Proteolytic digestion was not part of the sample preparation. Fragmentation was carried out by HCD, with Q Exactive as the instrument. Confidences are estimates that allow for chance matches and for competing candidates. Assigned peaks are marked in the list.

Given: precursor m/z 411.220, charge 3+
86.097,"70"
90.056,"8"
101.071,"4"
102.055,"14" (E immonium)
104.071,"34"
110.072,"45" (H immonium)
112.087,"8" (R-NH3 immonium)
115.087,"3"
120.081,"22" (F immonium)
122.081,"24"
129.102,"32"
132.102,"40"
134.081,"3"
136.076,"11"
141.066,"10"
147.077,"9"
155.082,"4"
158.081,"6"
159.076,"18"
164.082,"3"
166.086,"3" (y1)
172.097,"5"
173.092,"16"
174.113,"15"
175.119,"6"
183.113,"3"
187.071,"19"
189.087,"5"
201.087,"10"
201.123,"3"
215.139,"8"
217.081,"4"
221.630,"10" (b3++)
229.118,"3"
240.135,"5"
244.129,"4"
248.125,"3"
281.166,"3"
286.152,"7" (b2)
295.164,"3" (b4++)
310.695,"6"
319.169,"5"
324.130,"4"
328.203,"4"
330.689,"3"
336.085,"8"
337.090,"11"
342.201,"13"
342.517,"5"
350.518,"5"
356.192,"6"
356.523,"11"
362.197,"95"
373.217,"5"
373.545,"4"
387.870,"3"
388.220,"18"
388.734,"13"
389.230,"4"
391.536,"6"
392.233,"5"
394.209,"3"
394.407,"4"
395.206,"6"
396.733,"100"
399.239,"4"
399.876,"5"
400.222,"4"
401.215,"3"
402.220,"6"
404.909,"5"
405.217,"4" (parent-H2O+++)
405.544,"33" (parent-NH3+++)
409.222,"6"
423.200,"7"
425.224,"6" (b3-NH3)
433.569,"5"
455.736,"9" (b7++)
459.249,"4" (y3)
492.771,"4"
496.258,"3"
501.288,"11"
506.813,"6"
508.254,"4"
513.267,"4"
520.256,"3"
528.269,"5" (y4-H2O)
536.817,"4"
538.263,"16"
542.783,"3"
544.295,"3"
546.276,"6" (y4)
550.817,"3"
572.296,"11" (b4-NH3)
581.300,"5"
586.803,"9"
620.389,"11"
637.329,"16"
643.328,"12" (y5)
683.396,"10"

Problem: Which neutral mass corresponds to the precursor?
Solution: 1230.638 Da, where the mass equals 3 times (m/z − 1.00728).

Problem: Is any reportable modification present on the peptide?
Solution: No reportable modification.

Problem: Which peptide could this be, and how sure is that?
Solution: RERFPSHRF, 0.99

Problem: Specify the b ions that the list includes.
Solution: b2, b3, b4 and b7.

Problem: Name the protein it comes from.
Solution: Inositol monophosphatase 2 (IMPA2, O14732), residues 70 to 78.

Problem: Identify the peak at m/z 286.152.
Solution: The annotation at m/z 286.152 is b2, which stands for the first 2 residues (RE), charge 1+.

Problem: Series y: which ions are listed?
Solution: y1, y3, y4 and y5.